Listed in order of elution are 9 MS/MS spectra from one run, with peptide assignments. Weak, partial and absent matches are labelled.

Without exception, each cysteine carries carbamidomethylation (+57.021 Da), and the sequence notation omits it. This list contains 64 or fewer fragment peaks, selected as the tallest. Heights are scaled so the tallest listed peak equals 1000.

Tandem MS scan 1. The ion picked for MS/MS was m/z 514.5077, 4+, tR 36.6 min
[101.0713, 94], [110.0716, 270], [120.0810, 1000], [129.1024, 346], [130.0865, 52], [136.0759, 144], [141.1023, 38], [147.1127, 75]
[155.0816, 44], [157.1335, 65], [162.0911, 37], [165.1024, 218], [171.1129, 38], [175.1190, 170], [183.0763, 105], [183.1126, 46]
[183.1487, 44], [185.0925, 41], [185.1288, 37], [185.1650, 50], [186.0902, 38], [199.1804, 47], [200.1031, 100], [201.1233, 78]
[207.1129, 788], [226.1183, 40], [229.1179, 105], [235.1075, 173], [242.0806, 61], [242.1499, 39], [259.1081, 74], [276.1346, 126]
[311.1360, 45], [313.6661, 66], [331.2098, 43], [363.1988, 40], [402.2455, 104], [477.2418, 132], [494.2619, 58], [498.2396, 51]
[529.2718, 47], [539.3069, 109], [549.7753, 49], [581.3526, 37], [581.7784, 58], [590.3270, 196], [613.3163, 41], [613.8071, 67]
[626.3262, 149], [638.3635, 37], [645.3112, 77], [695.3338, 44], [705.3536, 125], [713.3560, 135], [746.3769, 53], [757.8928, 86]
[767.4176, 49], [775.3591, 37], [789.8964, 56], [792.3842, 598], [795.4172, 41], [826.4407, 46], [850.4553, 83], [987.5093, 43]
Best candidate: FQAQSALQQHM[Oxidation]EVHAGVR at M+2
Assignment confidence: very high
Lower-ranked matches: none
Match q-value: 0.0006 | Organism: Homo sapiens | Measured neutral mass: 2054.002 Da (M+2 peak)
Interpreted peaks: Q immonium (101.0713) | H immonium (110.0716) | F immonium (120.0810) | y1 (175.1190) | b2-NH3 (259.1081) | b2 (276.1346) | y3 (331.2098) | y4 (402.2455) | y17++++ (477.2418) | y5 (539.3069) | y10-NH3++ (581.7784) | y11-H2O++ (645.3112) | b7 (746.3769) | y14-CH4SO++ (757.8928) | y7 (767.4176) | y14++ (789.8964) | y8-CH4SO (850.4553) | y9-CH4SO (987.5093)

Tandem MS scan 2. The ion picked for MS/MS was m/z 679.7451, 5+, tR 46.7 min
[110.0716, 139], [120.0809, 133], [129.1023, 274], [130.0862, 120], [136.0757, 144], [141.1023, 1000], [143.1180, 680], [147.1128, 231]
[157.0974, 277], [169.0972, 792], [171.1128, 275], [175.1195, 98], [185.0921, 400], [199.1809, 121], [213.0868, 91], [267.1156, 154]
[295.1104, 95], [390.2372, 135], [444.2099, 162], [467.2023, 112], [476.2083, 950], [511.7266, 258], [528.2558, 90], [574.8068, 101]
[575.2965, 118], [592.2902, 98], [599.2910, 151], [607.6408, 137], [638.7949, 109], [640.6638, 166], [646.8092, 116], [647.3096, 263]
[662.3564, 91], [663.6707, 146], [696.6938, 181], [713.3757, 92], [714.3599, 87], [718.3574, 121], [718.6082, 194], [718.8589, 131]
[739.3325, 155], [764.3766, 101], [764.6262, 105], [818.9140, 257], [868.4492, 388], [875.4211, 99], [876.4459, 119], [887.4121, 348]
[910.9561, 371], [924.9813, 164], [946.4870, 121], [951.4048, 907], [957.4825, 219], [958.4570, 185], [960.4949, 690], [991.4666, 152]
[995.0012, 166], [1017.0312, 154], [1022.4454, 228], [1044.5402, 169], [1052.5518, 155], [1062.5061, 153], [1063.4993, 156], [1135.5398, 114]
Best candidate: AVPAPSPGPTHNSPELGRPPAAGVLAPDM[Oxidation]SDKDK at M+2
Assignment confidence: high
Lower-ranked matches: none
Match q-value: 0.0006 | Organism: Homo sapiens | Measured neutral mass: 3393.689 Da (M+2 peak)
Interpreted peaks: H immonium (110.0716) | y1-H2O (129.1023) | y1-NH3 (130.0862) | a2 (143.1180) | y1 (147.1128) | b2 (171.1128) | y3 (390.2372) | y8-CH4SO++ (444.2099) | y8-H2O++ (467.2023) | y8++ (476.2083) | y9++ (511.7266) | y5 (592.2902) | b14-NH3++ (647.3096) | y6 (739.3325) | y8-CH4SO (887.4121) | y8 (951.4048) | y28+++ (957.4825) | y9 (1022.4454) | b32+++ (1044.5402) | y10 (1135.5398)

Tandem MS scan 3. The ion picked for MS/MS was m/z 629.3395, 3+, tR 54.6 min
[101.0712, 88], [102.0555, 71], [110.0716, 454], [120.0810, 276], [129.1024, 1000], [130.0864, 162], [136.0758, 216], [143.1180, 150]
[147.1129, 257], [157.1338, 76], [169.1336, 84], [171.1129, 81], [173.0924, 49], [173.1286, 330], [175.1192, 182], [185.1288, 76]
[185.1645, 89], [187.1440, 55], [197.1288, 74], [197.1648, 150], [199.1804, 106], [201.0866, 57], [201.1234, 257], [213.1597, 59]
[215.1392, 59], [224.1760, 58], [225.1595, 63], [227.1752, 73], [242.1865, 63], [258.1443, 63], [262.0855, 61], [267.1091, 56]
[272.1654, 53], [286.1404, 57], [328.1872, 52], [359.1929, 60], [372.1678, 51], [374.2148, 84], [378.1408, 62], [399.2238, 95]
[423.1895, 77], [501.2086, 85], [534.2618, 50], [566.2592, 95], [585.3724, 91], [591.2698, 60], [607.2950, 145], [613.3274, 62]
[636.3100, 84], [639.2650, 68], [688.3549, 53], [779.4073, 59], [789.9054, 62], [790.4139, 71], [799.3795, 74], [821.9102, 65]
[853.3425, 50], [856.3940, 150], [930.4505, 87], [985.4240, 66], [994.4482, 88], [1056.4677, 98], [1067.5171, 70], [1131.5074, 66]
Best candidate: KLLVDAIHNQLTDM[Oxidation]EK at M+2
Assignment confidence: high
Lower-ranked matches: none
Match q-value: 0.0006 | Organism: Homo sapiens | Measured neutral mass: 1884.997 Da (M+2 peak)
Interpreted peaks: Q immonium (101.0712) | E immonium (102.0555) | H immonium (110.0716) | y1-H2O (129.1024) | y1-NH3 (130.0864) | y1 (147.1129) | b3-H2O++ (169.1336) | b2-H2O (224.1760) | b2-NH3 (225.1595) | b2 (242.1865) | y2-H2O (258.1443) | int(VDA) (286.1404) | int(LVD) (328.1872) | y3-CH4SO (359.1929) | int(LVDA) (399.2238) | y3 (423.1895) | y9-CH4SO++ (534.2618) | y9++ (566.2592) | y5 (639.2650) | y6-CH4SO (688.3549) | y14-CH4SO++ (789.9054) | y14-CH4SO++ iso1 (790.4139) | y14++ (821.9102) | y8-CH4SO (930.4505) | y8 (994.4482) | y9-CH4SO (1067.5171) | y9 (1131.5074)

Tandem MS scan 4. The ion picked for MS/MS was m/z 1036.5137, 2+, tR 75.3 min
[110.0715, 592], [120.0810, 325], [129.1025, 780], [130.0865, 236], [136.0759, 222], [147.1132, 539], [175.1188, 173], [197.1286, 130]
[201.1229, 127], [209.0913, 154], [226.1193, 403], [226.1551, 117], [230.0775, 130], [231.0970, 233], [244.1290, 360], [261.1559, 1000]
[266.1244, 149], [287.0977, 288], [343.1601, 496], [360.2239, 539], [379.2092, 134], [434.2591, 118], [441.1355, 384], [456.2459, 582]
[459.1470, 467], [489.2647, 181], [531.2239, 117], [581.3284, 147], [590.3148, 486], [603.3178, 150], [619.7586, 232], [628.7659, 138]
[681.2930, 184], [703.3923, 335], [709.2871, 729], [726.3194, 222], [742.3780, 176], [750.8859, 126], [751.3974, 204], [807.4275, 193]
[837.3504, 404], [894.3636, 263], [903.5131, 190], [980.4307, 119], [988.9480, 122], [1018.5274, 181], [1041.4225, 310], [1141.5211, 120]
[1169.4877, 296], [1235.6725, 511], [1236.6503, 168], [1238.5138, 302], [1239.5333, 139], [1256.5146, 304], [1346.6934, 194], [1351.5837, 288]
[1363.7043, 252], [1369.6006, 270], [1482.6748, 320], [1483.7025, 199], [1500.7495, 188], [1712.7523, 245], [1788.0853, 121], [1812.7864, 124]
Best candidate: [Formyl]-SGGGGDIHQGFQSLLTEVNK
Assignment confidence: very low
Lower-ranked matches: S[Formyl]GGGGDIHQGFQSLLTEVNK - very low
The peaks do not settle the modification site.
Measured neutral mass: 2071.013 Da
Interpreted peaks, assuming the first: H immonium (110.0715) | F immonium (120.0810) | y1-H2O (129.1025) | y1-NH3 (130.0865) | y1 (147.1132) | int(SL) (201.1229) | b3 (230.0775) | int(TE) (231.0970) | y2-NH3 (244.1290) | y2 (261.1559) | int(HQ) (266.1244) | b4 (287.0977) | int(EVN) (343.1601) | y3 (360.2239) | int(IHQ) (379.2092) | b6-H2O (441.1355) | b6 (459.1470) | y4 (489.2647) | y5 (590.3148) | b13-H2O++ (619.7586) | b13++ (628.7659) | a8 (681.2930) | y6 (703.3923) | b8 (709.2871) | y13-NH3++ (742.3780) | y13++ (750.8859) | y14++ (807.4275) | b9 (837.3504) | b10 (894.3636) | y8 (903.5131) | b11 (1041.4225) | b12 (1169.4877) | y11 (1235.6725) | b13-H2O (1238.5138) | b13 (1256.5146) | y12-NH3 (1346.6934) | b14-H2O (1351.5837) | y12 (1363.7043) | b14 (1369.6006) | b15 (1482.6748)

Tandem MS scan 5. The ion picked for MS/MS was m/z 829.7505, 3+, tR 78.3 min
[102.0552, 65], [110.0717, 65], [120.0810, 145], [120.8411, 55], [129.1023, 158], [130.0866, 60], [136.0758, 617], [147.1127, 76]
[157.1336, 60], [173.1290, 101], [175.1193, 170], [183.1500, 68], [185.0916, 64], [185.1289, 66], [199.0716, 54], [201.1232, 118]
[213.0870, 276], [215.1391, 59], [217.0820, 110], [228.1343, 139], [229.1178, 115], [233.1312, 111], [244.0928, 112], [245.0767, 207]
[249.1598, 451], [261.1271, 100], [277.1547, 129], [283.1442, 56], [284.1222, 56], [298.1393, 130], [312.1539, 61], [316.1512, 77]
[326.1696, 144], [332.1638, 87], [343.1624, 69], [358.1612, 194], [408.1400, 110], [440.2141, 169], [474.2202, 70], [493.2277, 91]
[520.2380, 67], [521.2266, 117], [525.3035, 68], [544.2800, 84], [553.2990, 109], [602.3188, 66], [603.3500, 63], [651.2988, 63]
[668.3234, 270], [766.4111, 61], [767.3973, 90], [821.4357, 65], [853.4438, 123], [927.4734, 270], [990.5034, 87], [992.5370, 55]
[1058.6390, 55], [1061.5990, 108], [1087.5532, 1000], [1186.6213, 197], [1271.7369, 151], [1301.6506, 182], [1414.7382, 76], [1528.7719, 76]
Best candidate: IYN[Deamidated]EIPDINLDVPHSYSVLER
Assignment confidence: high
Lower-ranked matches: none
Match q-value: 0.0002 | Organism: Homo sapiens | Measured neutral mass: 2486.230 Da
Interpreted peaks: E immonium (102.0552) | H immonium (110.0717) | Y immonium (136.0758) | y1 (175.1193) | int(PD-CO) (185.0916) | int(DI-CO) (201.1232) | int(PD) (213.0870) | int(N[Deamidated]E-CO) (217.0820) | int(IN) (228.1343) | int(DI) (229.1178) | int(N[Deamidated]E) (245.0767) | a2 (249.1598) | b2 (277.1547) | int(DVP) (312.1539) | int(IPD) (326.1696) | int(DIN) (343.1624) | int(N[Deamidated]EI) (358.1612) | int(YN[Deamidated]E) (408.1400) | int(PDIN) (440.2141) | a4 (493.2277) | b4 (521.2266) | y9++ (544.2800) | int(PDINL) (553.2990) | y5 (603.3500) | int(PDINLD) (668.3234) | y6 (766.4111) | y14++ (821.4357) | y7 (853.4438) | y16++ (927.4734) | y8 (990.5034) | y9 (1087.5532) | b10 (1186.6213) | b11 (1301.6506) | y12 (1414.7382) | y13 (1528.7719)

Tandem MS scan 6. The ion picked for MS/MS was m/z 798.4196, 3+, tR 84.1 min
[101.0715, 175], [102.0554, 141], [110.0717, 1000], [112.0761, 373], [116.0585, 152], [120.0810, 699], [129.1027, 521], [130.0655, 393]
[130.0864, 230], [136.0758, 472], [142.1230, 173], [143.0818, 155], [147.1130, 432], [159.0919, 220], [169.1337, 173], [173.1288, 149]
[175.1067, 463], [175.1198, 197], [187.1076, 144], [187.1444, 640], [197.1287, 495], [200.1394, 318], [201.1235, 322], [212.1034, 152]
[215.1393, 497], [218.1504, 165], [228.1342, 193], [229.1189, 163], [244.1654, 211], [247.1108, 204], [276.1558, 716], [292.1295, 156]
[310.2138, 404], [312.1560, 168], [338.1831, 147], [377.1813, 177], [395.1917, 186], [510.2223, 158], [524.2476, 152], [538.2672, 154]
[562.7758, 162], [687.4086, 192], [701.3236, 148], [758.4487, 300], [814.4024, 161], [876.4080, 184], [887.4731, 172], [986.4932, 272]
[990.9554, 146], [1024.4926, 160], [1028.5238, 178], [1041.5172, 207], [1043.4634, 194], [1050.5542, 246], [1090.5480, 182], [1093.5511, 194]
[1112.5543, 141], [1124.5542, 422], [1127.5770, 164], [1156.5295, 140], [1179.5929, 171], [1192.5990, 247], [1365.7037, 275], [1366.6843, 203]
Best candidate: LTLYDIAHTPGVAADLSHIET[Formyl]K
Assignment confidence: low
Lower-ranked matches: none
Measured neutral mass: 2392.237 Da
Interpreted peaks: E immonium (102.0554) | H immonium (110.0717) | y1-H2O (129.1027) | y1-NH3 (130.0864) | Y immonium (136.0758) | y1 (147.1130) | a2 (187.1444) | b2-H2O (197.1287) | b2 (215.1393) | int(GVA) (228.1342) | y2 (276.1558) | b3-H2O (310.2138) | int(LSH) (338.1831) | y9-NH3 (1024.4926) | y9 (1041.5172) | y10 (1112.5543) | y13 (1365.7037)

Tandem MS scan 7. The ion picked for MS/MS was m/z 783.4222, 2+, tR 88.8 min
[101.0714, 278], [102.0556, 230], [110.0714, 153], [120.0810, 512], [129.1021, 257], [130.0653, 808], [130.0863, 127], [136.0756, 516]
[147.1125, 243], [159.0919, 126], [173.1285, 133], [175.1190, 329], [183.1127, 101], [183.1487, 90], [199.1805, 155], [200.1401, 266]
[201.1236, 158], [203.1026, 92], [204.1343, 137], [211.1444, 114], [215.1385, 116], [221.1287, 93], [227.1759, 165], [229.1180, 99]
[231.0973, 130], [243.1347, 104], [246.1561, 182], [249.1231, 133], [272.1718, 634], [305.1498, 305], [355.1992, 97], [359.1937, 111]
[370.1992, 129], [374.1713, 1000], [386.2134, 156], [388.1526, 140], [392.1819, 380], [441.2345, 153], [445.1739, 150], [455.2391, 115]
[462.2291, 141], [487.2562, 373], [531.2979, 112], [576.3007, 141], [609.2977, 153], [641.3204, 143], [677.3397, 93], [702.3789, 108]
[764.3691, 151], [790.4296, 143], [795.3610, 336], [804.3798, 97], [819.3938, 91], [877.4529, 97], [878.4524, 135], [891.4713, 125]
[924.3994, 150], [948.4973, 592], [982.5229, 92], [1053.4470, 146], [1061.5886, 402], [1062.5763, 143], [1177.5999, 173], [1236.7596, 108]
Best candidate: [Formyl]-LYSILGTTLKDEGK
Assignment confidence: high
Lower-ranked matches: none
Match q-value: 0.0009 | Organism: Homo sapiens | Measured neutral mass: 1564.830 Da
Interpreted peaks: E immonium (102.0556) | y1-H2O (129.1021) | y1-NH3 (130.0863) | Y immonium (136.0756) | y1 (147.1125) | y2 (204.1343) | b2 (305.1498) | b3-H2O (374.1713) | b3 (392.1819) | b4-H2O (487.2562) | y10++ (531.2979) | y5 (576.3007) | y7 (790.4296) | b8 (877.4529) | y8 (891.4713) | y9 (948.4973) | y10 (1061.5886)

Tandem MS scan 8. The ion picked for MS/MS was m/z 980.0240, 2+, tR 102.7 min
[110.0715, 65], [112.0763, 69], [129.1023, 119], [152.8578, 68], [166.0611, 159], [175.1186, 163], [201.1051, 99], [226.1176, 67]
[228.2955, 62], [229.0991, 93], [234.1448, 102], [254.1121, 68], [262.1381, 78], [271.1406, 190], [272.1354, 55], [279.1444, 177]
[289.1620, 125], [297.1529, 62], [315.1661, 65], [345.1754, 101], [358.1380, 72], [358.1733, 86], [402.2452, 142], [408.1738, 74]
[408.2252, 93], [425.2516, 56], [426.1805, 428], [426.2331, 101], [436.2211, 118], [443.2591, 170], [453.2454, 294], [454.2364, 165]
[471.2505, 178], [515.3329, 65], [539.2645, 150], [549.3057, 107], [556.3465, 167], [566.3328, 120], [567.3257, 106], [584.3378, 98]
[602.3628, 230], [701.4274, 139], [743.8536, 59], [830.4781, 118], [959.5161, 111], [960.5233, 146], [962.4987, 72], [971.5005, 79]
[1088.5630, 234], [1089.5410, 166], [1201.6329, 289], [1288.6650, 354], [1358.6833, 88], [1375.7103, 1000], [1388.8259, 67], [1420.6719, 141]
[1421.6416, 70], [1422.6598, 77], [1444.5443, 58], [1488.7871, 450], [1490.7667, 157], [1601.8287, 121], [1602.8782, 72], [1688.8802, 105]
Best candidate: [Formyl]-KNSLISSLEEEVSILNR
Assignment confidence: moderate
Lower-ranked matches: K[Formyl]NSLISSLEEEVSILNR - very low
The peaks do not settle the modification site.
Organism: Homo sapiens | Measured neutral mass: 1958.033 Da
Interpreted peaks, assuming the first: a1 (129.1023) | y1 (175.1186) | b2-NH3 (254.1121) | b2 (271.1406) | y2-NH3 (272.1354) | y2 (289.1620) | int(NSL-H2O) (297.1529) | int(NSL) (315.1661) | b3 (358.1733) | y3 (402.2452) | a4 (443.2591) | b4-H2O (453.2454) | b4-NH3 (454.2364) | b4 (471.2505) | y4 (515.3329) | a5 (556.3465) | b5-H2O (566.3328) | b5 (584.3378) | y5 (602.3628) | y6 (701.4274) | y7 (830.4781) | y8 (959.5161) | p-NH3++ (971.5005) | y9 (1088.5630) | y10 (1201.6329) | y11 (1288.6650) | y12-NH3 (1358.6833) | y12 (1375.7103) | y13 (1488.7871) | y15 (1688.8802)

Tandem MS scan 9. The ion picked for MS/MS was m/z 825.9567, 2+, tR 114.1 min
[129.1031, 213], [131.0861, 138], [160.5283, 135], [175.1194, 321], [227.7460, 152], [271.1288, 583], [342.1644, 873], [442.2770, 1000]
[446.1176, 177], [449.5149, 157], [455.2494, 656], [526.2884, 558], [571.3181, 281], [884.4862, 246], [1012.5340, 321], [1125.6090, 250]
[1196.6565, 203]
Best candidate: [Formyl]-ELALALQEALEPAVR
Assignment confidence: high
Lower-ranked matches: none
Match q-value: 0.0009 | Organism: Homo sapiens | Measured neutral mass: 1649.899 Da
Interpreted peaks: y1 (175.1194) | b2 (271.1288) | b3 (342.1644) | y4 (442.2770) | b4 (455.2494) | b5 (526.2884) | y5 (571.3181) | y8 (884.4862) | y9 (1012.5340) | y10 (1125.6090) | y11 (1196.6565)

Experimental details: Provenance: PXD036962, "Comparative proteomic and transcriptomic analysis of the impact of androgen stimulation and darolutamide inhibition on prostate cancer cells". The sample was taken from Homo sapiens. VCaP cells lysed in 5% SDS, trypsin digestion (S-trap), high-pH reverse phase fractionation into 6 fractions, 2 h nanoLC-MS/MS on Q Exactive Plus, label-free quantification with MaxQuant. Sample details: strain: VCaP; material: prostate cancer cell line. Peptides were produced with trypsin as the protease. Instrument used: Q Exactive Plus. Fragmentation used: HCD.